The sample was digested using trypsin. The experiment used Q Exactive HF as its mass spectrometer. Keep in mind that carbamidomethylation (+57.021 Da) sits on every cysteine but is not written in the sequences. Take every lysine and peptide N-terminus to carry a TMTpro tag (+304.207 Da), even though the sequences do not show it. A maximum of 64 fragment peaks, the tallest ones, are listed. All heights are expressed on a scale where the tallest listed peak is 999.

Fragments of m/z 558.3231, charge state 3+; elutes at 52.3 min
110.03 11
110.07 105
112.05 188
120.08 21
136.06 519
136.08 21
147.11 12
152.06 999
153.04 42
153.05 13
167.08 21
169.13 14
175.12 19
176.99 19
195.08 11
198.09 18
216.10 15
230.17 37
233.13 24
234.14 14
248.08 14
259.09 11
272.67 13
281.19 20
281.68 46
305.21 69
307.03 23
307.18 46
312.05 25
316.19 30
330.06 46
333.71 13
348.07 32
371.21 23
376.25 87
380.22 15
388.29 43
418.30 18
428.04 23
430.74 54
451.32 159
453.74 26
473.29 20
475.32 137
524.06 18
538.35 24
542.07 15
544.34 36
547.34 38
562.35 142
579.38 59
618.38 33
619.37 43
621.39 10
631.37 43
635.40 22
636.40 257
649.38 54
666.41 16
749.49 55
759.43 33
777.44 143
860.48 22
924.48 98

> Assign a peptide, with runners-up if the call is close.
AVSSQM[Oxidation]IGQK
Confidence in the match: 99%
Runners-up: n/a

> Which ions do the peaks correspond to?
y3 at 636.40, y1 at 451.32, b5 at 777.44, b3 at 562.35, b2 at 475.32, b6 at 924.48, b1 at 376.25, intact tag at 305.21, y2 at 579.38, y4 at 749.49, b4 at 649.38, y2-NH3²⁺ at 281.68, y3-NH3 at 619.37, b4-H2O at 631.37, b3-H2O at 544.34, b5-H2O at 759.43, b6-CH4SO at 860.48, a4 at 621.39

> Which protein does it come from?
Succinate--CoA ligase [ADP-forming] subunit beta, mitochondrial (Sucla2, A0A8I6A1U8), residues 132 to 141; number of other genes with the same peptide: 1.

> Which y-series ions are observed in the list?
y1, y2, y3 and y4.

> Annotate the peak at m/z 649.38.
At m/z 649.38 the ion is b4, which denotes the first 4 residues (AVSS), charge 1+.

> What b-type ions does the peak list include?
b1, b2, b3, b4, b5 and b6.